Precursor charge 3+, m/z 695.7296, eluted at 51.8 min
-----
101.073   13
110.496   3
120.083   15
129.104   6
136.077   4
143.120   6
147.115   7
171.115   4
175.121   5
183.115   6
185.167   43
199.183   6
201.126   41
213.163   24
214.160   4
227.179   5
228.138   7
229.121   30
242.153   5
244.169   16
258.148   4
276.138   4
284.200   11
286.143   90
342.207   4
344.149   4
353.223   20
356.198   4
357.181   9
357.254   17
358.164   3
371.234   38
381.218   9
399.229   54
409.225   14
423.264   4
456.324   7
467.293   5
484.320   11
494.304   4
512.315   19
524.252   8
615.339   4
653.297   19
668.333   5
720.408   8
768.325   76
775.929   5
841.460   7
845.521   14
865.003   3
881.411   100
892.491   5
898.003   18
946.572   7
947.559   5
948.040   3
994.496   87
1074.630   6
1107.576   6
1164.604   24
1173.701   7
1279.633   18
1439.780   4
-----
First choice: DLQLEDVVVQTPVATTTKK (very likely)
Modifications: none
Formula: C91H157N23O32
Explained intensity: 15%
Precursor neutral mass: 2084.167 Da
Peaks accounted for:
* 101.073 = immonium Q
* 129.104 = y1-H2O
* 147.115 = y1
* 201.126 = a2
* 229.121 = b2
* 344.149 = int. EDV
* 357.181 = b3
* 358.164 = int. LED
* 423.264 = y8^2
* 845.521 = y8
* 865.003 = y16^2
* 946.572 = y9
* 1074.630 = y10
* 1173.701 = y11

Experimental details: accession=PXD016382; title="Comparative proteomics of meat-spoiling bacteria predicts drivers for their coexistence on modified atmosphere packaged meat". Sample details: material: bacterial cells; medium: meat simulation medium; time: exponential growth phase. The proteins underwent trypsin digestion. Fragmentation: HCD; instrument: Q Exactive HF-X.